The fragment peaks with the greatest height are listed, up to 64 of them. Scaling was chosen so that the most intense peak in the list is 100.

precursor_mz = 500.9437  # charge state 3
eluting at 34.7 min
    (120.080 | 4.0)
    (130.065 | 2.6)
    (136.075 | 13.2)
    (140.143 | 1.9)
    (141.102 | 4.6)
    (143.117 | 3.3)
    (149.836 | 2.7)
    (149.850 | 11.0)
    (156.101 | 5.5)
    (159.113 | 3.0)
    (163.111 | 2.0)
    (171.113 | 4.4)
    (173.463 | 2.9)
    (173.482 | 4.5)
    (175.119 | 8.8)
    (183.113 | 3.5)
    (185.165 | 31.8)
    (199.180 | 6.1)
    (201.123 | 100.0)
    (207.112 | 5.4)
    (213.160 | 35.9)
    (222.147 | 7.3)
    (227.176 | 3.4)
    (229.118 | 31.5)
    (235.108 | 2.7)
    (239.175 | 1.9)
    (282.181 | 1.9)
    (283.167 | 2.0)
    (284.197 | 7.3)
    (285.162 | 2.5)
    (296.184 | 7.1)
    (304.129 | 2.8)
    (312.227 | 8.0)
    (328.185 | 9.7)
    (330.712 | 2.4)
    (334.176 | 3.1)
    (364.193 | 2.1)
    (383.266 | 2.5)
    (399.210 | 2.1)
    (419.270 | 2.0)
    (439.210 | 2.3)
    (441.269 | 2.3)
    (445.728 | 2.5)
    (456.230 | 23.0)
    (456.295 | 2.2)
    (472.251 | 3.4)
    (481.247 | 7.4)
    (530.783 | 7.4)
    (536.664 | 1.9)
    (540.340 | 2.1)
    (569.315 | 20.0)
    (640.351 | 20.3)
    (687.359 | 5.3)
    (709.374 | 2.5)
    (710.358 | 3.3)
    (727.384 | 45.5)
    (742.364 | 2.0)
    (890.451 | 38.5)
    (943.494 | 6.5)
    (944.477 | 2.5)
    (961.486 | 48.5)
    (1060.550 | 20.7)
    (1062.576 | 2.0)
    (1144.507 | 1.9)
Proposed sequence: DIVLVAYSALGSHR
Reliability: 0.99
Mods: none
Theoretical neutral mass: 1499.8096 Da
Matched intensity: 82%
Bond coverage: 11 of 13
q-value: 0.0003
Organism: Mus musculus
Ion assignments:
    (120.080 | 4.0) (none)
    (130.065 | 2.6) (none)
    (136.075 | 13.2) (Y immonium)
    (140.143 | 1.9) (none)
    (141.102 | 4.6) (none)
    (143.117 | 3.3) (internal VA-CO)
    (149.836 | 2.7) (none)
    (149.850 | 11.0) (none)
    (156.101 | 5.5) (none)
    (159.113 | 3.0) (none)
    (163.111 | 2.0) (none)
    (171.113 | 4.4) (internal VA)
    (173.463 | 2.9) (none)
    (173.482 | 4.5) (none)
    (175.119 | 8.8) (y1)
    (183.113 | 3.5) (none)
    (185.165 | 31.8) (internal IV-CO)
    (199.180 | 6.1) (none)
    (201.123 | 100.0) (a2)
    (207.112 | 5.4) (internal AY-CO)
    (213.160 | 35.9) (internal IV)
    (222.147 | 7.3) (none)
    (227.176 | 3.4) (none)
    (229.118 | 31.5) (b2)
    (235.108 | 2.7) (internal AY)
    (239.175 | 1.9) (none)
    (282.181 | 1.9) (none)
    (283.167 | 2.0) (none)
    (284.197 | 7.3) (internal LVA)
    (285.162 | 2.5) (y5(2+))
    (296.184 | 7.1) (none)
    (304.129 | 2.8) (none)
    (312.227 | 8.0) (internal VLV)
    (328.185 | 9.7) (b3)
    (330.712 | 2.4) (none)
    (334.176 | 3.1) (internal VAY)
    (364.193 | 2.1) (y7(2+))
    (383.266 | 2.5) (internal VLVA)
    (399.210 | 2.1) (y3)
    (419.270 | 2.0) (none)
    (439.210 | 2.3) (y4-NH3)
    (441.269 | 2.3) (b4)
    (445.728 | 2.5) (y8(2+))
    (456.230 | 23.0) (y4)
    (456.295 | 2.2) (none)
    (472.251 | 3.4) (none)
    (481.247 | 7.4) (y9(2+))
    (530.783 | 7.4) (y10(2+))
    (536.664 | 1.9) (none)
    (540.340 | 2.1) (b5)
    (569.315 | 20.0) (y5)
    (640.351 | 20.3) (y6)
    (687.359 | 5.3) (none)
    (709.374 | 2.5) (y7-H2O)
    (710.358 | 3.3) (y7-NH3)
    (727.384 | 45.5) (y7)
    (742.364 | 2.0) (none)
    (890.451 | 38.5) (y8)
    (943.494 | 6.5) (none)
    (944.477 | 2.5) (none)
    (961.486 | 48.5) (y9)
    (1060.550 | 20.7) (y10)
    (1062.576 | 2.0) (none)
    (1144.507 | 1.9) (none)

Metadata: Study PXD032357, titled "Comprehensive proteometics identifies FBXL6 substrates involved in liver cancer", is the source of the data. The sample was taken from Mus musculus. Sample details: material: liver tissue; health: normal tissue. Proteins were cut into peptides with trypsin. Instrument and fragmentation method: Orbitrap Fusion, HCD.